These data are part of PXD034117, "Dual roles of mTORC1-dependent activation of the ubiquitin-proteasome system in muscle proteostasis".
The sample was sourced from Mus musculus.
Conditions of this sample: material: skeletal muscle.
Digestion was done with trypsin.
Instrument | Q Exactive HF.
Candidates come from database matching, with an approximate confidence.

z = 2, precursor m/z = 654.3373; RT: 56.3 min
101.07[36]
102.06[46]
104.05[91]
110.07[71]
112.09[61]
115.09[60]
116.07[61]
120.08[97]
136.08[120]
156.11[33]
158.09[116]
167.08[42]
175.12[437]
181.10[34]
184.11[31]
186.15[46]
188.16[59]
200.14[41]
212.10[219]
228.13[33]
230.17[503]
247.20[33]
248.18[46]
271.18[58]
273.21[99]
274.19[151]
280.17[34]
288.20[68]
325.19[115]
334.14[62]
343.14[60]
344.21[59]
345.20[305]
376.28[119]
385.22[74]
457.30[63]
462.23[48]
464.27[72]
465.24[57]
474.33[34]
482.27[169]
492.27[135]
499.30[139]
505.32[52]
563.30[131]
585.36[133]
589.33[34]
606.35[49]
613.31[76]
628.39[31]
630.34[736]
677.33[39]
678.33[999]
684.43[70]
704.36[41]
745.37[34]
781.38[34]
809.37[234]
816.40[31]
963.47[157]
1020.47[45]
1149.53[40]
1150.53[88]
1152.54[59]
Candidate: [TMT6plex]-DFADMPNLR
ID confidence: 99%
Alternative assignments: none
Modified residues: a TMT 6/10/11-plex tag on the N-terminus
Monoisotopic mass: 1306.6543 Da
Matched intensity: 73%
Cleavages seen: 7 of 8
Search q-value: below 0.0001
Source protein: Mimecan (Ogn, Q62000)
Residues: 138-146
Protein's organism: Mus musculus
Neutral mass: 1306.660 Da
Stretches of unproven order: P6-N7
Peak identities: y1 175.12 | y2 288.20 | y4 499.30 | y5 630.34 | y6 745.37 | y7 816.40 | y8 963.47 | b1 345.20 | b2 492.27 | b3 563.30 | b4 678.33 | b5 809.37 | b7 1020.47 | y1-NH3 158.09 | y2-NH3 271.18 | y3-NH3 385.22 | y4-NH3 482.27 | y5-NH3 613.31 | a2 464.27 | a5 781.38 | int. PN-CO 184.11 | int. NL-CO 200.14 | int. PN 212.10 | int. NL 228.13 | int. PNL 325.19 | int. FAD 334.14 | int. MPN 343.14 | imm(M) 104.05 | imm(R-NH3) 112.09 | imm(F) 120.08 | intact tag 230.17